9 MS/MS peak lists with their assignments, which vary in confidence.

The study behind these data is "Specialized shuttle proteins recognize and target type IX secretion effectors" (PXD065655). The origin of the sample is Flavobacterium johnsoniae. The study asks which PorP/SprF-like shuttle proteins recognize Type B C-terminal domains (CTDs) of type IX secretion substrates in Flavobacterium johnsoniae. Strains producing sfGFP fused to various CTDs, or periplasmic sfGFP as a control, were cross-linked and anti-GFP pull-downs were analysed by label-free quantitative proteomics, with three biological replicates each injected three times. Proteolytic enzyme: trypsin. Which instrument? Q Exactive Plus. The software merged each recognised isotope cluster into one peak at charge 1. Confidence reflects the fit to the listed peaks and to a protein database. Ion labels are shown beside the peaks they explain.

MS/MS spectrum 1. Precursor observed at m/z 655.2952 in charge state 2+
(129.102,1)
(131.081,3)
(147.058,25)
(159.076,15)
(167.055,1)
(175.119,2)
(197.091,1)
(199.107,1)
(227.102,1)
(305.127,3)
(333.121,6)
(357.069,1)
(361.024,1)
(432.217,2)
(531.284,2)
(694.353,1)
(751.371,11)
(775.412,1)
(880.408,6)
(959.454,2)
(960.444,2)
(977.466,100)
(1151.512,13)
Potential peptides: no reliable match

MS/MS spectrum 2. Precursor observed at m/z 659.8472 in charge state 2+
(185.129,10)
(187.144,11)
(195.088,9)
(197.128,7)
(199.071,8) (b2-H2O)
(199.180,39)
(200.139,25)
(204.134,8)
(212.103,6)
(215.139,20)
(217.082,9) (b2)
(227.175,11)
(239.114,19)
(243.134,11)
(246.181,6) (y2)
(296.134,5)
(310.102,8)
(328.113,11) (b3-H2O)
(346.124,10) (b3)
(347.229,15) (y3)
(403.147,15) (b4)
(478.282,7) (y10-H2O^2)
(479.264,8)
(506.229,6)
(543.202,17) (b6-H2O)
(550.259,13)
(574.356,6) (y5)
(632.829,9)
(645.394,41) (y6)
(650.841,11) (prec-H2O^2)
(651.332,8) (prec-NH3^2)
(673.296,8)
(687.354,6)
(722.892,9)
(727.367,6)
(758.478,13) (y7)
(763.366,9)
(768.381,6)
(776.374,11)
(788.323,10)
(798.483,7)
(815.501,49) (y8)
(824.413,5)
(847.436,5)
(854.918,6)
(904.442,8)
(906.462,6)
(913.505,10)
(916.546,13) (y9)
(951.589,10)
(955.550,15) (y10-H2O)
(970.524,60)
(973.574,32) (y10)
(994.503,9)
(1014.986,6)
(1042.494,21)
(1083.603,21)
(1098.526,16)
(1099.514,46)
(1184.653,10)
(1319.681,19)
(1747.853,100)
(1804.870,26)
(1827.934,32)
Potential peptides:
1) [+27.9949]-STEGTGIANLTVK, probability 0.80
2) S[+27.9949]TEGTGIANLTVK, probability 0.10
The peaks do not settle the modification site.

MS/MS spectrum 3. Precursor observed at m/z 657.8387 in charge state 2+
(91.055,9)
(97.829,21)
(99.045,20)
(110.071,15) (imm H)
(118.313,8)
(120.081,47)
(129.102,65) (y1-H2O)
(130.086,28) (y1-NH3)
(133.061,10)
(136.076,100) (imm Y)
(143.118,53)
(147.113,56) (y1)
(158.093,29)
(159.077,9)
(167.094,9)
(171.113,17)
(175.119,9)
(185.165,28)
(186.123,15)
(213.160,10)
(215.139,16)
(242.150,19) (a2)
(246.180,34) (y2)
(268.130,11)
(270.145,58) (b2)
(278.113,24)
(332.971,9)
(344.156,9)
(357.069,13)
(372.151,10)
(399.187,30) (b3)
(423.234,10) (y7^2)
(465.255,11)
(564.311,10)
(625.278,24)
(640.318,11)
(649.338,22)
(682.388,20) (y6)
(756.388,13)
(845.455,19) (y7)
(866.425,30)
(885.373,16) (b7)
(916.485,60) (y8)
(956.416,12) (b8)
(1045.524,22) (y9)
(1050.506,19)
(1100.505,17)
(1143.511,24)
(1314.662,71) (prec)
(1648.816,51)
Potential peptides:
1) [+27.9949]-QLEAYHDAIVK, probability 0.85
Bond coverage: 8 of 10
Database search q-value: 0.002

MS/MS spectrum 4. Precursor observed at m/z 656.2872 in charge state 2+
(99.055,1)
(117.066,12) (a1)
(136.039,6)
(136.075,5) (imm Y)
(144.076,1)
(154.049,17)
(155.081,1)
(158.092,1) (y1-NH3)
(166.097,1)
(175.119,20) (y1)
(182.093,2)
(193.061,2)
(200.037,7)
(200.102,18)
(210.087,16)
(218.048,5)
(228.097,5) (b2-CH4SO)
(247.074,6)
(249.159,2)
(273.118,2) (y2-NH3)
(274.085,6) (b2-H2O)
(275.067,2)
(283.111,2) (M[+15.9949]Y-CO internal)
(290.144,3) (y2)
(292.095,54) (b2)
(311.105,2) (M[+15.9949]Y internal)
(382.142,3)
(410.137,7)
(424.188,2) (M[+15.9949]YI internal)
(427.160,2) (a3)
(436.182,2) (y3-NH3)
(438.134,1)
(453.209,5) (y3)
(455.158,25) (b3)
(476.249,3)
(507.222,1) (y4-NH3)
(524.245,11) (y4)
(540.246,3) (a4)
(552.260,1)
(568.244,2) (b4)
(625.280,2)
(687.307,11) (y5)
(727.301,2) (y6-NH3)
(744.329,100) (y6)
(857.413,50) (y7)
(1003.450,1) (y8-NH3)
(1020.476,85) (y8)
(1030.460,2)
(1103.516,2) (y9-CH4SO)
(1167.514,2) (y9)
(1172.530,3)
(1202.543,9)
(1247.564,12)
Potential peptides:
1) [+57.0215]-SM[+15.9949]YIGYAYDR, probability 0.85
Bond coverage: 9 of 9
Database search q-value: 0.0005

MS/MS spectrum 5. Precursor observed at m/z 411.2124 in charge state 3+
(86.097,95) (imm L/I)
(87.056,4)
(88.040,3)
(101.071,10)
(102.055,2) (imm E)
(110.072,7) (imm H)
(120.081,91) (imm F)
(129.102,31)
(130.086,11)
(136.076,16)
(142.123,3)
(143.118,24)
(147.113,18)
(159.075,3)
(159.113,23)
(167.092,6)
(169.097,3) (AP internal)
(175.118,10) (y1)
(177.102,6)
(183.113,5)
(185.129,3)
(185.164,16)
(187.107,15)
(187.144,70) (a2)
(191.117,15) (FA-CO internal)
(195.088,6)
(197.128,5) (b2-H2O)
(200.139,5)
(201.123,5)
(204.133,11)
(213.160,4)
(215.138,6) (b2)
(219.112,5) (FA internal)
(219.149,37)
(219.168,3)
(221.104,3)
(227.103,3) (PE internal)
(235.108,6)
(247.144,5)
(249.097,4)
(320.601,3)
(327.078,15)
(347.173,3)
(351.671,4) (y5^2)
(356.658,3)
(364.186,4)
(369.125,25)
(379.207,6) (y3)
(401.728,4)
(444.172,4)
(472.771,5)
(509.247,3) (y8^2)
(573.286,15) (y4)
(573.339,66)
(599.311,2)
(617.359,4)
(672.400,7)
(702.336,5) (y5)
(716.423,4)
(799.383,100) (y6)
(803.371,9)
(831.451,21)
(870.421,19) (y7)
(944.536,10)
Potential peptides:
1) TIFAPEH[+57.0215]GFR, probability 0.75

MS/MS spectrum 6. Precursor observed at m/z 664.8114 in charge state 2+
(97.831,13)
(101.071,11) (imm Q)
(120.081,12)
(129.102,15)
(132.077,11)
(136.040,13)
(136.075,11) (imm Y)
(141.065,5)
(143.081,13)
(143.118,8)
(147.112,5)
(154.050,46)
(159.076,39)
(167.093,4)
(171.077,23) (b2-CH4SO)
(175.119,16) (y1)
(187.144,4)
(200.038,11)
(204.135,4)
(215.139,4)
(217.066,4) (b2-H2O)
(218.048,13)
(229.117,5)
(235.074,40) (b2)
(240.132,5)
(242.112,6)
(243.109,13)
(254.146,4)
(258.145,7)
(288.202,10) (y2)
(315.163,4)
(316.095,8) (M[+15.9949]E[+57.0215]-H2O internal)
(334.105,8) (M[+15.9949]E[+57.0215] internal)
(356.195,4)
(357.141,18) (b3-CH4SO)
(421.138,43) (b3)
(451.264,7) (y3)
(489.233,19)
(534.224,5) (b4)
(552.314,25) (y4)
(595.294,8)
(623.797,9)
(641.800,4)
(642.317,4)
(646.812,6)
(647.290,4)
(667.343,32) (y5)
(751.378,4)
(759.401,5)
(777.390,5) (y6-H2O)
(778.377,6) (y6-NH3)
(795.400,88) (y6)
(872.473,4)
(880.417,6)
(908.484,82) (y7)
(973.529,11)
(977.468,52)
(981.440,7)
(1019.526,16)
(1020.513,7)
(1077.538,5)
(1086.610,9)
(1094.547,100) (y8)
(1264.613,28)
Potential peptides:
1) SM[+15.9949]E[+57.0215]LQDTYLR, probability 0.90
Bond coverage: 8 of 9
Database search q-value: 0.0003

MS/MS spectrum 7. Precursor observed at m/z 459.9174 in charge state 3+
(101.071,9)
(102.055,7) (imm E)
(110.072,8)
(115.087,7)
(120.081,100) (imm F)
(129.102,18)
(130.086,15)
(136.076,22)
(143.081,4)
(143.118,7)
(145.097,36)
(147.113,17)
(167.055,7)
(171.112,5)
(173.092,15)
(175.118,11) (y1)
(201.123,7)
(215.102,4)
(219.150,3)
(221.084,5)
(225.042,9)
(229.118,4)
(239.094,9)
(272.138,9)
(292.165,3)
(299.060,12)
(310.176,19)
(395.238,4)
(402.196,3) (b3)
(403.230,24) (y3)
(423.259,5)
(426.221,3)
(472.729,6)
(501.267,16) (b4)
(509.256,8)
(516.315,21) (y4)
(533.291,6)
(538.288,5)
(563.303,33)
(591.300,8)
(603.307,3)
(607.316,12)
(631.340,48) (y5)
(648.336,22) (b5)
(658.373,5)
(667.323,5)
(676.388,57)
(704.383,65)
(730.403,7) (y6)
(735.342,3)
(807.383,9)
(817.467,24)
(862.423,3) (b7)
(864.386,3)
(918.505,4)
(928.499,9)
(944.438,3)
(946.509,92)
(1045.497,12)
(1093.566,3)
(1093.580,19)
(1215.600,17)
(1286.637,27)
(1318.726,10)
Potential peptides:
1) KTD[+57.0215]VFVDLVER, probability 0.70

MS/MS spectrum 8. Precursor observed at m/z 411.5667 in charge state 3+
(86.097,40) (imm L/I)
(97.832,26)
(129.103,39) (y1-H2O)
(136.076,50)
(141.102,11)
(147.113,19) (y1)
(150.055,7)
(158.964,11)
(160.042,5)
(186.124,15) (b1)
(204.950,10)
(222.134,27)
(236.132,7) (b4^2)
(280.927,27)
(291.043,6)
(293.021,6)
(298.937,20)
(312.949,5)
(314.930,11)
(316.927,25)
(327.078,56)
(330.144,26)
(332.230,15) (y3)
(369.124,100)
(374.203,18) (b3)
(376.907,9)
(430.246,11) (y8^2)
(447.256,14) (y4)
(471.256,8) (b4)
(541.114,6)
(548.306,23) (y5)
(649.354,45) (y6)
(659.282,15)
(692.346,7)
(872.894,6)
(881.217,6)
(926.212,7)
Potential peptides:
1) [+57.0215]-KSTPITTDGKK, probability 0.75
2) K[+57.0215]STPITTDGKK, probability 0.10
The peaks do not settle the modification site.

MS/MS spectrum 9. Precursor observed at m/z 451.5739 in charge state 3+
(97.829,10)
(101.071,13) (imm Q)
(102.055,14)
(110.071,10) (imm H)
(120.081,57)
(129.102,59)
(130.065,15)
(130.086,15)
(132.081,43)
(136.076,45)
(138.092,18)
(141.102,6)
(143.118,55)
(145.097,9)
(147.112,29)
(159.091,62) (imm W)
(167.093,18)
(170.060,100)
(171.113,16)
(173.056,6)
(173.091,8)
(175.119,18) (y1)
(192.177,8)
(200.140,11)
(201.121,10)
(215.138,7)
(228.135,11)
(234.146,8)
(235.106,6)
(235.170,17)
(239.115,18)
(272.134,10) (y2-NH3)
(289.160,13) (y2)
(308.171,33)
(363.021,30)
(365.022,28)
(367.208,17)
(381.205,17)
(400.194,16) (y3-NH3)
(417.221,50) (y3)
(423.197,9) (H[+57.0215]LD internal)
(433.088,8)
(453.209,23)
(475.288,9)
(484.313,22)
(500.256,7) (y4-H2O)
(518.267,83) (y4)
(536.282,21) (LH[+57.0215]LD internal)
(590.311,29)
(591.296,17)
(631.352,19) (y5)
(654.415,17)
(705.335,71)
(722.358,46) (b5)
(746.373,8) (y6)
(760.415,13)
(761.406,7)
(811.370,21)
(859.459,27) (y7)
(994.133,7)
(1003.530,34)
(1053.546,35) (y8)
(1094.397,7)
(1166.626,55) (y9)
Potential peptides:
1) WLH[+57.0215]LDITQNR, probability 0.85
Bond coverage: 9 of 9
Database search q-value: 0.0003